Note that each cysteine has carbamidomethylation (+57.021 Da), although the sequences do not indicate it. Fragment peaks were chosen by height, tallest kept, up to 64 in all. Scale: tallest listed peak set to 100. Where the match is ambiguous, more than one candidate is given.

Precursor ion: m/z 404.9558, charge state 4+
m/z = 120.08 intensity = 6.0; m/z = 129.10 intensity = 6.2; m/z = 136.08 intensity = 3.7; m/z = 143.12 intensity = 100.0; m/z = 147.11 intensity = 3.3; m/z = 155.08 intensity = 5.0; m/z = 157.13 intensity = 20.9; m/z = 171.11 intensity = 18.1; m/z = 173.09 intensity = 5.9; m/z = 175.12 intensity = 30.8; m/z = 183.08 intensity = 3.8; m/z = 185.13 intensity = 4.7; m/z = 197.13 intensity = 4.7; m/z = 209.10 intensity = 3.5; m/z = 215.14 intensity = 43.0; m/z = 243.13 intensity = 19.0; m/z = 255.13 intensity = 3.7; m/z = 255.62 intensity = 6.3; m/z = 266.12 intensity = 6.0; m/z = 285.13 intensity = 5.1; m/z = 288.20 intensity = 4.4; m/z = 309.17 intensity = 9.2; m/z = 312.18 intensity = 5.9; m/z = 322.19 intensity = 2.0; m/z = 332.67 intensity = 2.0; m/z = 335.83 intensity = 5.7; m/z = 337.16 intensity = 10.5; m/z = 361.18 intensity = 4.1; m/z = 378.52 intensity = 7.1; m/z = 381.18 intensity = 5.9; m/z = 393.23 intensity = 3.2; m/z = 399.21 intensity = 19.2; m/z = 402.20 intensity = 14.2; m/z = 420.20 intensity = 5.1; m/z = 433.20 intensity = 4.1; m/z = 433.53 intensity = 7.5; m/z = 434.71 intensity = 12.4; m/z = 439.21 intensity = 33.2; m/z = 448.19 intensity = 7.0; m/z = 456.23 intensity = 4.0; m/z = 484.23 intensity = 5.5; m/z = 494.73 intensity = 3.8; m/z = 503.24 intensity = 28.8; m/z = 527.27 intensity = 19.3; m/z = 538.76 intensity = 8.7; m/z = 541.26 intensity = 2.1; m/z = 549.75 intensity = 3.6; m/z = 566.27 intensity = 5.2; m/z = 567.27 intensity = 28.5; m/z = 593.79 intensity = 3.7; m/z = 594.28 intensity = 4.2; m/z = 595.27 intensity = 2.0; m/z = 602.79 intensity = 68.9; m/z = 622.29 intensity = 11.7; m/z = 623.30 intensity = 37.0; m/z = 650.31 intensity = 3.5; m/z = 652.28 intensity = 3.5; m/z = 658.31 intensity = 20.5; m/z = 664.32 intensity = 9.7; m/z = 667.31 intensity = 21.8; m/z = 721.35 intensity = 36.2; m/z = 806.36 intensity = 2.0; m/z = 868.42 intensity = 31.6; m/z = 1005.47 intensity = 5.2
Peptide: GLLEAGAHFGHQSHR
Posterior probability: 99%
Competing matches: none in contention
Calculated mass: 1615.7968 Da; Mass error: -1.7 ppm; Matched intensity: 74%; Bond coverage: 13 of 14; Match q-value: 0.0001
Peak assignments:
m/z = 120.08 intensity = 6.0 ann = imm. F; m/z = 129.10 intensity = 6.2 ann = unassigned; m/z = 136.08 intensity = 3.7 ann = unassigned; m/z = 143.12 intensity = 100.0 ann = a2; m/z = 147.11 intensity = 3.3 ann = unassigned; m/z = 155.08 intensity = 5.0 ann = unassigned; m/z = 157.13 intensity = 20.9 ann = unassigned; m/z = 171.11 intensity = 18.1 ann = b2; m/z = 173.09 intensity = 5.9 ann = unassigned; m/z = 175.12 intensity = 30.8 ann = y1; m/z = 183.08 intensity = 3.8 ann = unassigned; m/z = 185.13 intensity = 4.7 ann = unassigned; m/z = 197.13 intensity = 4.7 ann = unassigned; m/z = 209.10 intensity = 3.5 ann = AH internal; m/z = 215.14 intensity = 43.0 ann = LE-CO internal; m/z = 243.13 intensity = 19.0 ann = LE internal; m/z = 255.13 intensity = 3.7 ann = y4-H2O^2+; m/z = 255.62 intensity = 6.3 ann = y4-NH3^2+; m/z = 266.12 intensity = 6.0 ann = HQ internal; m/z = 285.13 intensity = 5.1 ann = HF internal; m/z = 288.20 intensity = 4.4 ann = unassigned; m/z = 309.17 intensity = 9.2 ann = unassigned; m/z = 312.18 intensity = 5.9 ann = y2; m/z = 322.19 intensity = 2.0 ann = unassigned; m/z = 332.67 intensity = 2.0 ann = y5^2+; m/z = 335.83 intensity = 5.7 ann = y8^3+; m/z = 337.16 intensity = 10.5 ann = AGAH internal; m/z = 361.18 intensity = 4.1 ann = y6^2+; m/z = 378.52 intensity = 7.1 ann = y10^3+; m/z = 381.18 intensity = 5.9 ann = unassigned; m/z = 393.23 intensity = 3.2 ann = unassigned; m/z = 399.21 intensity = 19.2 ann = y3; m/z = 402.20 intensity = 14.2 ann = y11^3+; m/z = 420.20 intensity = 5.1 ann = unassigned; m/z = 433.20 intensity = 4.1 ann = unassigned; m/z = 433.53 intensity = 7.5 ann = unassigned; m/z = 434.71 intensity = 12.4 ann = y7^2+; m/z = 439.21 intensity = 33.2 ann = unassigned; m/z = 448.19 intensity = 7.0 ann = unassigned; m/z = 456.23 intensity = 4.0 ann = unassigned; m/z = 484.23 intensity = 5.5 ann = unassigned; m/z = 494.73 intensity = 3.8 ann = y8-NH3^2+; m/z = 503.24 intensity = 28.8 ann = y8^2+; m/z = 527.27 intensity = 19.3 ann = y4; m/z = 538.76 intensity = 8.7 ann = y9^2+; m/z = 541.26 intensity = 2.1 ann = unassigned; m/z = 549.75 intensity = 3.6 ann = unassigned; m/z = 566.27 intensity = 5.2 ann = unassigned; m/z = 567.27 intensity = 28.5 ann = y10^2+; m/z = 593.79 intensity = 3.7 ann = y11-H2O^2+; m/z = 594.28 intensity = 4.2 ann = y11-NH3^2+; m/z = 595.27 intensity = 2.0 ann = unassigned; m/z = 602.79 intensity = 68.9 ann = y11^2+; m/z = 622.29 intensity = 11.7 ann = unassigned; m/z = 623.30 intensity = 37.0 ann = unassigned; m/z = 650.31 intensity = 3.5 ann = unassigned; m/z = 652.28 intensity = 3.5 ann = unassigned; m/z = 658.31 intensity = 20.5 ann = y12-H2O^2+; m/z = 664.32 intensity = 9.7 ann = y5; m/z = 667.31 intensity = 21.8 ann = y12^2+; m/z = 721.35 intensity = 36.2 ann = y6; m/z = 806.36 intensity = 2.0 ann = unassigned; m/z = 868.42 intensity = 31.6 ann = y7; m/z = 1005.47 intensity = 5.2 ann = y8

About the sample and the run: The sample comes from Methylocystis hydrogenophila. Sample conditions: strain: SC2; material: cells. The proteins underwent trypsin digestion. Instrument: Q Exactive.